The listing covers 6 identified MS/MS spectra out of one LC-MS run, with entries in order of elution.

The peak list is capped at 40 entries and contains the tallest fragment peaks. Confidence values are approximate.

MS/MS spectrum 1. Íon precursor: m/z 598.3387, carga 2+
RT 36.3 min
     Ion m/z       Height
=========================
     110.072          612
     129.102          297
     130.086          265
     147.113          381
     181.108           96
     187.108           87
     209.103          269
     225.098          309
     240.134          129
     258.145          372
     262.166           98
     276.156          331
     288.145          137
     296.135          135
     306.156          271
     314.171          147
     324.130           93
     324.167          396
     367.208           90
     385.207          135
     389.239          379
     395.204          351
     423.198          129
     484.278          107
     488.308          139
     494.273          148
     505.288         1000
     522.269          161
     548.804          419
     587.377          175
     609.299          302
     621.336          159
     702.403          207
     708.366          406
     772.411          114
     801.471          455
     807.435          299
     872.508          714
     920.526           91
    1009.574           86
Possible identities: {"VSHAVDVVLEK": "almost certain, 99%"}
Ions assigned: 110.07 is Imm-H | 129.10 is y1-H2O | 130.09 is y1-NH3 | 147.11 is y1 | 181.11 is internal HA-CO | 187.11 is b2 | 209.10 is internal HA | 225.10 is internal SH | 258.15 is y2-H2O | 276.16 is y2 | 296.14 is internal SHA | 306.16 is b3-H2O | 314.17 is internal VDV | 324.17 is b3 | 367.21 is a4 | 385.21 is internal AVDV | 389.24 is y3 | 395.20 is b4 | 423.20 is internal HAVD | 488.31 is y4 | 494.27 is b5 | 505.29 is y9++ | 548.80 is y10++ | 587.38 is y5 | 609.30 is b6 | 702.40 is y6 | 708.37 is b7 | 801.47 is y7 | 807.44 is b8 | 872.51 is y8 | 920.53 is b9 | 1009.57 is y9

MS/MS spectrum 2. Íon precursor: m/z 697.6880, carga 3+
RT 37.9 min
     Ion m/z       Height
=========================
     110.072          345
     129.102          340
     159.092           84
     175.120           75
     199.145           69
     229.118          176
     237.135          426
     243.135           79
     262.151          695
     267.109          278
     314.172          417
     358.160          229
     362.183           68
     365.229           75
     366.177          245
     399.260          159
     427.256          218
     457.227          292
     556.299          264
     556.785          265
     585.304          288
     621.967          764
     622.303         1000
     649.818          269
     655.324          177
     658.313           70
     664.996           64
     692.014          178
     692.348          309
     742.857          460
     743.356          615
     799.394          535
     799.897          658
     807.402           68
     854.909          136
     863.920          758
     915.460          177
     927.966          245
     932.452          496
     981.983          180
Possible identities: {"KVHELWGEWGQRPPESR": "almost certain, 99%"}
Ions assigned: 110.07 is Imm-H | 159.09 is Imm-W | 175.12 is y1 | 237.14 is internal VH | 243.14 is internal EL | 262.15 is y2 | 267.11 is internal HE | 365.23 is b3 | 366.18 is internal VHE | 556.79 is y9++ | 585.30 is y5 | 621.97 is y15+++ | 622.30 is y15+++ isotope | 649.82 is y11++ | 692.01 is parent-NH3+++ | 692.35 is parent-NH3+++ isotope | 742.86 is y12++ | 743.36 is y12++ isotope | 799.39 is y13++ | 799.90 is y13++ isotope | 854.91 is y14-H2O++ | 863.92 is y14++ | 915.46 is b15++ | 932.45 is y15++ | 981.98 is y16++

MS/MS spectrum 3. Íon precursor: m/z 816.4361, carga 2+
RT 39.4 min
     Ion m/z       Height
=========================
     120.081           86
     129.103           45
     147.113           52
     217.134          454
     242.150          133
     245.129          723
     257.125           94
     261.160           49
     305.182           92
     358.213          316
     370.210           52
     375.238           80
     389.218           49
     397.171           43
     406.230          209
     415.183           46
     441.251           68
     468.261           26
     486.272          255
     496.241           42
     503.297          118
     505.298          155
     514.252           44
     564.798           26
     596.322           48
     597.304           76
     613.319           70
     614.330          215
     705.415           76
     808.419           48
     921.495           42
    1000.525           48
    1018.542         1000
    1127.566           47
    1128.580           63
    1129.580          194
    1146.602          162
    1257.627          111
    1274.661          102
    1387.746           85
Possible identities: {"PFLQQPSETVVTSAK": "almost certain, 99%"}
Ions assigned: 120.08 is Imm-F | 129.10 is y1-H2O | 147.11 is y1 | 217.13 is a2 | 242.15 is internal LQ | 245.13 is b2 | 257.13 is internal QQ | 261.16 is internal FL | 305.18 is y3 | 358.21 is b3 | 370.21 is internal LQQ | 389.22 is internal FLQ | 406.23 is y4 | 415.18 is internal PSET | 468.26 is b4-H2O | 486.27 is b4 | 505.30 is y5 | 514.25 is internal PSETV | 564.80 is y11-H2O++ | 596.32 is b5-H2O | 597.30 is b5-NH3 | 613.32 is internal PSETVV | 614.33 is b5 | 705.42 is y7 | 921.50 is y9 | 1000.53 is y10-H2O | 1018.54 is y10 | 1127.57 is b10 | 1128.58 is y11-H2O | 1129.58 is y11-NH3 | 1146.60 is y11 | 1257.63 is y12-NH3 | 1274.66 is y12 | 1387.75 is y13

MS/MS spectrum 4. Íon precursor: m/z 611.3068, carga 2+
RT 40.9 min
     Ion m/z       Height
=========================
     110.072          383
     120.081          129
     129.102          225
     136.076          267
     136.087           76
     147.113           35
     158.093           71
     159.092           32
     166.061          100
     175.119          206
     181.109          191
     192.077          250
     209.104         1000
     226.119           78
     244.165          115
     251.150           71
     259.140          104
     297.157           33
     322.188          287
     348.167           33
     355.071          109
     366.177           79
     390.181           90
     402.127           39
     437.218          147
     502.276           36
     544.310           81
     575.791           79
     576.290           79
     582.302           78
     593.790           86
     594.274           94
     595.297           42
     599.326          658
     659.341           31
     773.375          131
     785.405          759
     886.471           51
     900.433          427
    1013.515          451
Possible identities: {"AHLDWPAQQR": "almost certain, 99%"}
Ions assigned: 110.07 is Imm-H | 158.09 is y1-NH3 | 159.09 is Imm-W | 175.12 is y1 | 181.11 is a2 | 209.10 is b2 | 251.15 is internal HL | 297.16 is internal PAQ | 322.19 is b3 | 366.18 is internal HLD | 437.22 is b4 | 502.28 is y4 | 575.79 is y9++ | 576.29 is y9++ isotope | 582.30 is y5-NH3 | 599.33 is y5 | 773.38 is b7-H2O | 785.41 is y6 | 900.43 is y7 | 1013.52 is y8

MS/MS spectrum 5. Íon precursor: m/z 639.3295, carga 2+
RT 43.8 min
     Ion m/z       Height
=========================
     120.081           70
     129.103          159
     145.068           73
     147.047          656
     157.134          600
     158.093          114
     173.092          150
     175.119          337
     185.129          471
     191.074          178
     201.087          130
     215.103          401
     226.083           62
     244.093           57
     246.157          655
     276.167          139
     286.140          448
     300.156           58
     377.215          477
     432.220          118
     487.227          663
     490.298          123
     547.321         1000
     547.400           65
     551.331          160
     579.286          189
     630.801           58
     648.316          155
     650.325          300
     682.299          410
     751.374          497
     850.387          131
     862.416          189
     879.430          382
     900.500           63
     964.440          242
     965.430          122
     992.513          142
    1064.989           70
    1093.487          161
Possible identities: {"VDALQTAFADAR": "almost certain, 99%"}
Ions assigned: 120.08 is Imm-F | 158.09 is y1-NH3 | 175.12 is y1 | 215.10 is b2 | 246.16 is y2 | 286.14 is b3 | 300.16 is internal DAL | 432.22 is y4 | 579.29 is y5 | 650.33 is y6 | 751.37 is y7 | 862.42 is y8-NH3 | 879.43 is y8 | 992.51 is y9

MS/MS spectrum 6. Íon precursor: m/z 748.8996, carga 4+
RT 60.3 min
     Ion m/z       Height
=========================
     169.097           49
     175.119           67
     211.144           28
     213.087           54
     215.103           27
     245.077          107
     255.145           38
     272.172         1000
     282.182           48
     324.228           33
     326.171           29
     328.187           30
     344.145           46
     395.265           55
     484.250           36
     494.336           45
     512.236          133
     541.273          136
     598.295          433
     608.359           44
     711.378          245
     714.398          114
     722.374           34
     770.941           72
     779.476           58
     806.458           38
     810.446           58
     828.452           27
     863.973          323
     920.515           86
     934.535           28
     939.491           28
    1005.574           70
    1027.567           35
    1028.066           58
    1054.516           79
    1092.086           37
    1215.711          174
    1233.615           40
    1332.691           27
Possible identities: {"APILVERPEPLPDLADLVDEVIGGPDPR": "highly likely, 90%"}
Ions assigned: 169.10 is b2 | 175.12 is y1 | 211.14 is internal PI | 213.09 is internal PD | 215.10 is internal VD | 245.08 is internal DE | 255.15 is y2-NH3 | 272.17 is y2 | 282.18 is b3 | 324.23 is internal PIL | 326.17 is internal LPD | 328.19 is internal DLV | 344.15 is internal VDE | 395.27 is b4 | 484.25 is y4 | 494.34 is b5 | 512.24 is internal PDLAD | 541.27 is y5 | 598.30 is y6 | 608.36 is b11++ | 711.38 is y7 | 714.40 is b13++ | 770.94 is b14++ | 779.48 is b7 | 806.46 is b15++ | 810.45 is y8 | 863.97 is b16++ | 920.52 is b17++ | 939.49 is y9 | 1005.57 is b9 | 1027.57 is b19++ | 1028.07 is b19++ isotope | 1054.52 is y10 | 1092.09 is b20++ | 1215.71 is b11

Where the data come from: Sample from Homo sapiens. Peptides were fragmented with HCD.